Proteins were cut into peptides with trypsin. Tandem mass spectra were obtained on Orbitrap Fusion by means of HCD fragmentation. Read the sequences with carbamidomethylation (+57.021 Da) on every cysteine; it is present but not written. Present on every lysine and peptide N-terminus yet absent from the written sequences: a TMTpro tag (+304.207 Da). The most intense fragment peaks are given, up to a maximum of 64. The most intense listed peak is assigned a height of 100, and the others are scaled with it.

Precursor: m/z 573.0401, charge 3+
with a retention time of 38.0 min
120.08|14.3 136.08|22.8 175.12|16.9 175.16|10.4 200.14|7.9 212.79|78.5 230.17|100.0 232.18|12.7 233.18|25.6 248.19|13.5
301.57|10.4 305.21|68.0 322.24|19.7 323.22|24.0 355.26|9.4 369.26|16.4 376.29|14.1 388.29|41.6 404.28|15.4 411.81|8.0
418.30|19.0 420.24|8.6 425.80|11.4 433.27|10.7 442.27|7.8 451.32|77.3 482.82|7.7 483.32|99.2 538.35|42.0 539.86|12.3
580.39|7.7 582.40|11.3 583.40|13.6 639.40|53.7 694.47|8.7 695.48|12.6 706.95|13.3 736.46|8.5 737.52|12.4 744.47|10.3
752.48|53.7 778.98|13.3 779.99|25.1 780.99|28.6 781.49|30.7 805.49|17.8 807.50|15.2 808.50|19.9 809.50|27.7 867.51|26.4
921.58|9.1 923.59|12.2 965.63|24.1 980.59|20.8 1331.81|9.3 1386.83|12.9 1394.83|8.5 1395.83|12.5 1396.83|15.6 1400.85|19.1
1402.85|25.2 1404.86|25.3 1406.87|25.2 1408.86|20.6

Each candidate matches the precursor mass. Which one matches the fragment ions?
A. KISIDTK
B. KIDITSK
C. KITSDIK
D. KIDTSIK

(B)
Compare the matched b and y ions: 6 for A, 12 for B, 6 for C and 9 for D.

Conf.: secure, 99%
What each peak is: b3++ = 483.32, y1 = 451.32, tag ion = 305.21, y3 = 639.40, y4 = 752.48, y2 = 538.35, y5 = 867.51, b3 = 965.63, y6 = 980.59, b1++ = 369.26, b1 = 737.52, b4++ = 539.86, b2++ = 425.80